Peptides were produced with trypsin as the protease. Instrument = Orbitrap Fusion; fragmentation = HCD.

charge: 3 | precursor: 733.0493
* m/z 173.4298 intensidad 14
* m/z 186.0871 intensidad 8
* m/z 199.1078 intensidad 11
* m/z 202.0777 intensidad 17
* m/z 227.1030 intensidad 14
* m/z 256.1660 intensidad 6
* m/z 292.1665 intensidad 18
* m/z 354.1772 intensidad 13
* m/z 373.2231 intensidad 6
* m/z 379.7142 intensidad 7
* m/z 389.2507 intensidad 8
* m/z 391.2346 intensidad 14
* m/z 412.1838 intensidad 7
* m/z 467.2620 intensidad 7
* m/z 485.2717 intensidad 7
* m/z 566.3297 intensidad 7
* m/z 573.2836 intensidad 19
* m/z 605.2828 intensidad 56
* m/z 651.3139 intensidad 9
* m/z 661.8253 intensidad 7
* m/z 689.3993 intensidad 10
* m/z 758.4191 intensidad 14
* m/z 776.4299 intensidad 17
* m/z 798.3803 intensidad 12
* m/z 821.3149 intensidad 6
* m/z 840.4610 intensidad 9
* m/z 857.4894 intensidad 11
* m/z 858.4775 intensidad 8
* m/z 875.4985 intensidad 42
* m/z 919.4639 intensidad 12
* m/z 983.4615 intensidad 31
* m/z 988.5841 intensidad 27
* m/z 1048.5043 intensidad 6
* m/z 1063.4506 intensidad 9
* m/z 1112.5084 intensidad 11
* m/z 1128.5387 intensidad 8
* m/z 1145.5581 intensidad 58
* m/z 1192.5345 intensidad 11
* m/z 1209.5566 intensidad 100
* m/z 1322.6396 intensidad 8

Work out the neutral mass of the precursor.
2196.126 Da; that is (m/z − 1.00728) times 3.

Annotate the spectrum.
- 389.2507: y_3 +NKK
- 651.3139: y_5 +M[+15.9949]D
- 798.3803: y_6 +F
- 983.4615: y_8 +GQ
- 1112.5084: y_9 +E
- 1209.5566: y_10 +P
- 605.2828: y_10^2
- 1322.6396: y_11 +I
- 661.8253: y_11^2
- 292.1665: b_2 +YK
- 391.2346: b_3 +V
- 689.3993: b_6 +LNA
- 776.4299: b_7 +S
- 875.4985: b_8 +V
- 988.5841: b_9 +I
- 919.4639: y_8-64
- 1048.5043: y_9-64
- 1145.5581: y_10-64
- 1192.5345: y_10-17
- 573.2836: y_10-64^2
- 373.2231: b_3-18
- 758.4191: b_7-18
- 379.7142: b_7-18^2
- 857.4894: b_8-18
- 858.4775: b_8-17
- 186.0871: internal-NA
- 199.1078: internal-PE-28
- 227.1030: internal-PE
- 412.1838: internal-PEGQ

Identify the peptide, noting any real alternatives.
YKVLNASVIPEGQFM[+15.9949]DNKK
How sure: 99%

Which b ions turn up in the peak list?
b2, b3, b6, b7, b8 and b9.